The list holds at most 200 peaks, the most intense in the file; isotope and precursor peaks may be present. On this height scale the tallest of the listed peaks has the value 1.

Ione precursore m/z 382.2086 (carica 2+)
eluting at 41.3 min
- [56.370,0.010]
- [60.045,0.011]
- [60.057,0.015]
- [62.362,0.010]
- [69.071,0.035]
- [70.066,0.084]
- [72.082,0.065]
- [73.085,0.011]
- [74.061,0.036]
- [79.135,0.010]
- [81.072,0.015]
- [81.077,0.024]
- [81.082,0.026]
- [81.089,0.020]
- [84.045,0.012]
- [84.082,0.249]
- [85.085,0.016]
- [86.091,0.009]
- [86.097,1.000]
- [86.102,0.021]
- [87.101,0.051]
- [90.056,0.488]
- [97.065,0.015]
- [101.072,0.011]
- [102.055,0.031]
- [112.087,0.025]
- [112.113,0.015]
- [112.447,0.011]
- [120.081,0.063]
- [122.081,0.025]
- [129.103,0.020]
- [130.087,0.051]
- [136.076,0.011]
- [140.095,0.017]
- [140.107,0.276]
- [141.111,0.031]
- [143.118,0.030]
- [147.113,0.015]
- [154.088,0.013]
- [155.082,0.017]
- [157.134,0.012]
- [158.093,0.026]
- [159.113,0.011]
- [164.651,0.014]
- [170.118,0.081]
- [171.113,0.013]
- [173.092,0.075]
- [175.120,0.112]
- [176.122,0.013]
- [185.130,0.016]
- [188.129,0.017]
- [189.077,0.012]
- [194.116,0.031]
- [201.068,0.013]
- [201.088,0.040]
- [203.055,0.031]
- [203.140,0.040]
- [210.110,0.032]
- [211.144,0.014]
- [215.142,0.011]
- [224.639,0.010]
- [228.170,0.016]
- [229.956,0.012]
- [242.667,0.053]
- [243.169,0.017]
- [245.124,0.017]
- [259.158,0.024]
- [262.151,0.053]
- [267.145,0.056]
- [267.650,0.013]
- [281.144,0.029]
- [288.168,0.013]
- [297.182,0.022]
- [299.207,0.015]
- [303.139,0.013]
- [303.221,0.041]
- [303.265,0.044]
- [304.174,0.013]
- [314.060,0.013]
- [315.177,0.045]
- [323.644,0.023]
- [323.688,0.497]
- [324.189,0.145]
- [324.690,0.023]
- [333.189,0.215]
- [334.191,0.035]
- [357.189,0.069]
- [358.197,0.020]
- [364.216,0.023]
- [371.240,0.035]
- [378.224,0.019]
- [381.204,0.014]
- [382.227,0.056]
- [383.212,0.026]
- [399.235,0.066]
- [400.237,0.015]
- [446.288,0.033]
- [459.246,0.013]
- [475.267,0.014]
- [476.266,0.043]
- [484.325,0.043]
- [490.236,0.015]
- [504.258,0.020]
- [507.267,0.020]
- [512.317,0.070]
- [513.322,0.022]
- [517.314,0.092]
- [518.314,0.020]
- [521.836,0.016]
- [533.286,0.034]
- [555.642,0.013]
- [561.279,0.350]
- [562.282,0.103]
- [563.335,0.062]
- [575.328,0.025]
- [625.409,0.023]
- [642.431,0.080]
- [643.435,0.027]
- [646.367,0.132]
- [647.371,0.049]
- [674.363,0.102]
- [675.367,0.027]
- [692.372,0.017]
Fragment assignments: y1 +A (90.056) | y2 +I (203.140) | y5 +RFG (563.335) | y6 +E (692.372) | b2 +AE (201.088) | b3 +R (357.189) | b4 +F (504.258) | b5 +G (561.279) | b5(2+) (281.144) | b6 +I (674.363) | y2-18 (185.130) | a2 (173.092) | a4 (476.266) | a5 (533.286) | a6 (646.367) | E-18 immonium (84.045) | L/I immonium (86.097) | E immonium (102.055) | R-17 immonium (112.087) | F immonium (120.081) | L/I immonium+i (87.101) | b5+i (562.282) | a6+i (647.371) | b6+i (675.367)
Peptide matches:
1. AERFGIA	fairly high, 95%
Chemical formula: C34H54N10O10; Protein: SAP domain-containing ribonucleoprotein (SARNP, P82979); Species: Homo sapiens; Residues the ladder does not order: none

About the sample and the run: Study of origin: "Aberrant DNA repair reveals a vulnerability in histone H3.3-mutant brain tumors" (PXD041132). organism=Homo sapiens. The study asks how pediatric glioma histone H3.3 mutations (K27M, G34R, G34V) affect histone modifications alongside aberrant DNA repair. U2OS cells expressing SNAP-tagged wild-type or mutant H3.3 were extracted, and histone bands were profiled for post-translational modifications by label-free LC-MS/MS, with solvent blanks included. Experimental condition: strain: U2OS; material: cells (histone gel bands from total extract). The sample was digested using trypsin. Mass spectrometer: Q Exactive HF. Fragmentation method: HCD.